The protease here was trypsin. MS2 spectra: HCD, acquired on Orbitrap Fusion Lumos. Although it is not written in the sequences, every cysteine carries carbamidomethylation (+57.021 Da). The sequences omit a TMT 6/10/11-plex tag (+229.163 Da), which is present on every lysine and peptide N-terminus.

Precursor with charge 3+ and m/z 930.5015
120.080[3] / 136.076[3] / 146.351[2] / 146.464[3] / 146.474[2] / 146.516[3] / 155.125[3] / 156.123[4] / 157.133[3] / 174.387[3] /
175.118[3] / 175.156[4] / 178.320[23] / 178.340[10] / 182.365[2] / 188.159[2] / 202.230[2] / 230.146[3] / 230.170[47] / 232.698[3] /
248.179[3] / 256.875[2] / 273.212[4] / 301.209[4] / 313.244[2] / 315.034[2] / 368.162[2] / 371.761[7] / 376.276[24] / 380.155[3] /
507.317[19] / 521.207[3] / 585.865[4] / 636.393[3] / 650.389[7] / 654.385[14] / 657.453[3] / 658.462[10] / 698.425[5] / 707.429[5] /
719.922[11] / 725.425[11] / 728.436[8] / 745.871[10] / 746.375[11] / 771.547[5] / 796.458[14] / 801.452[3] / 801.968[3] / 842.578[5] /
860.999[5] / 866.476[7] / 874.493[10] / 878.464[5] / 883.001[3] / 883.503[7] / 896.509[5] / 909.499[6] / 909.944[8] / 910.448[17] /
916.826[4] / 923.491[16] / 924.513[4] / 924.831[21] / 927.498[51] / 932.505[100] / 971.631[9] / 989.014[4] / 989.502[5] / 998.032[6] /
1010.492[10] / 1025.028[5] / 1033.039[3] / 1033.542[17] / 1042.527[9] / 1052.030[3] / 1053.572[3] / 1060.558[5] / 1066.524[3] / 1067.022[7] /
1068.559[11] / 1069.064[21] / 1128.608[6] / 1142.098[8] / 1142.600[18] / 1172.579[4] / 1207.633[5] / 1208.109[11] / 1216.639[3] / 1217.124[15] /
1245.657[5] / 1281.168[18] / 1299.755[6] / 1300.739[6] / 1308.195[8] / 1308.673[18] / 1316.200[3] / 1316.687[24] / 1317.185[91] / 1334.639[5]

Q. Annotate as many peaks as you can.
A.
mz,ion
376.276,y1 +K
507.317,y2 +M
654.385,y3 +F
725.425,y4 +A
796.458,y5 +A
927.498,y6 +M
1042.527,y7 +D
1334.639,y9 +YE
745.871,y10++ +R
909.944,y13++ +QAE
1066.524,y16++ +LAE
301.209,b1 +A
658.462,b2 +K
771.547,b3 +L
842.578,b4 +A
971.631,b5 +E
585.865,b7++ +QA
1299.755,b8 +E
650.389,b8++
728.436,b9++ +R
874.493,b11++ +YE
1033.039,b14++ +DMA
1068.559,b15++ +A
1142.098,b16++ +F
1207.633,b17++ +M
719.922,b9-NH3++
801.452,b10-NH3++
923.491,b12-NH3++
989.014,b13-NH3++
273.212,a1
924.513,precursor-H2O+++
924.831,precursor-NH3+++
120.080,immonium F
136.076,immonium Y
230.170,whole tag
746.375,y10++ M+1
1067.022,y16++ M+1
1069.064,b15++ M+1
1142.600,b16++ M+1

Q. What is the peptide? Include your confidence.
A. AKLAEQAERYEDMAAFMK
Chance of being right: 0.99
Other contenders: n/a

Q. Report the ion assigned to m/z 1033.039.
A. Ion b14++ is the peak at m/z 1033.039: the first 14 residues (AKLAEQAERYEDMA), charge 2+.

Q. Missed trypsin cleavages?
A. n = 2; after K2 and R9.

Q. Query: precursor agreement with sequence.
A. The m/z should be 930.5026 in theory, so the error is -1.2 ppm.

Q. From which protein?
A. 14-3-3 protein sigma (SFN, P31947), residues 10 to 27.